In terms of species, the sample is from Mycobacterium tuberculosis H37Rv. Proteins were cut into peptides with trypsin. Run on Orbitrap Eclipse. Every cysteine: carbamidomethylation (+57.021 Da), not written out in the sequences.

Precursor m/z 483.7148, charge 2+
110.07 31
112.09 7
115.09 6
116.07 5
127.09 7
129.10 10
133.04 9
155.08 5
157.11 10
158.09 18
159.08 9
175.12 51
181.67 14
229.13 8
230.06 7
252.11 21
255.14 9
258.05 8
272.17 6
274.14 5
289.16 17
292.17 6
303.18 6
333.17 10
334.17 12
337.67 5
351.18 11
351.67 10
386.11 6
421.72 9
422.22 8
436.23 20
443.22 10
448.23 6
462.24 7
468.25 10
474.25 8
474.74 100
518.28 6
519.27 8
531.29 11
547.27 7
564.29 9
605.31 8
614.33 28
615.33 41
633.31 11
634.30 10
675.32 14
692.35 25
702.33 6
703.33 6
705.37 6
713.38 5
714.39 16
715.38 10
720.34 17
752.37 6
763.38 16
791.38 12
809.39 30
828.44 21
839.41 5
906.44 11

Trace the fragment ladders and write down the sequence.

With m/z 483.7148 and charge 2+, the precursor has a neutral mass of 965.415 Da.

y ladder (C-terminus first), start = water + proton (19.018):
y1 175.12: +156.10 = R
y? 289.16: +114.04 = a gap consistent with N, or G + G
y? 436.23: +147.07 = F
y? 564.29: +128.06 = Q
y? 692.35: +128.06 = Q
Intact peptide (MH+) less the final y ion: 274.07 = a gap, perhaps C(+57.02) + N

What the steps support is {274.07}QQF{114.04}R; they leave the rest open.

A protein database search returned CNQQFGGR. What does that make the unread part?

Gap 274.07 -> C[Carbamidomethyl]N (274.074)
Gap 114.04 -> GG (114.043)
The peptide's calculated mass is 965.414 Da.

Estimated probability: 99%
Labelled peaks: 175.12 y1+, 692.35 y6+, 436.23 y4+, 158.09 y1-NH3+, 289.16 y3+, 675.32 y6-NH3+, 157.11 y1-H2O+, 564.29 y5+, 133.04 a1+, 258.05 b2-NH3+, 112.09 Imm-R-NH3, 547.27 y5-NH3+, 386.11 b3-NH3+, 274.14 y5-NH3++
Probably co-isolated: RGFSANSAR [z=2] - 448.23 b4+, 519.27 b5+, 633.31 b6+, 720.34 b7+, 752.37 y7+, 791.38 b8+, 809.39 y8+